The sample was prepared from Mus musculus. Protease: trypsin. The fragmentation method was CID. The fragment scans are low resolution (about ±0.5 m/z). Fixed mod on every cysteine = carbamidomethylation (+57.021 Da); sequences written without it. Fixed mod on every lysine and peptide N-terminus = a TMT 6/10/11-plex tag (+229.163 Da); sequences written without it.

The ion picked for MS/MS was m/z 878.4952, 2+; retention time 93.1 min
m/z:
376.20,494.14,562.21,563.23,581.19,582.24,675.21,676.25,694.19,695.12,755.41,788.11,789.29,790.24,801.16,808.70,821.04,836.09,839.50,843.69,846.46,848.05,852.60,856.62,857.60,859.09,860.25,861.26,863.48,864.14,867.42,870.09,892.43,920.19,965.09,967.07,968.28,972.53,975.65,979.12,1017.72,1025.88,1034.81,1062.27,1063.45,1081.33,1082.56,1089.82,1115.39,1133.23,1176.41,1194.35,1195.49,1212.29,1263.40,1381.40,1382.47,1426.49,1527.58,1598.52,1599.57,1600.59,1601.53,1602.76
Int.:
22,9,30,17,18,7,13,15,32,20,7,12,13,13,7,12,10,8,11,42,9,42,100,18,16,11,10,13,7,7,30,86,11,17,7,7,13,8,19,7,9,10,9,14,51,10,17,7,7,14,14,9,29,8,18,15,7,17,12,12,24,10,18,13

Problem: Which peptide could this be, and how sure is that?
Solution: TYSLWSNLWK
Est. probability: 99%

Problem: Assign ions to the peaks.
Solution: 376.20 y1+ | 562.21 y2+ | 675.21 y3+ | 789.29 y4+ | 494.14 b2+ | 581.19 b3+ | 694.19 b4+ | 1081.33 b7+ | 676.25 b4-H2O+ | 1063.45 b7-H2O+ | 1176.41 b8-H2O+ | 582.24 b3+ iso1

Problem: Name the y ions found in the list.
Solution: y1, y2, y3 and y4.

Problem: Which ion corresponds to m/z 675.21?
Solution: m/z 675.21 is assigned as y3+, that is, the last 3 residues (LWK), charge 1+.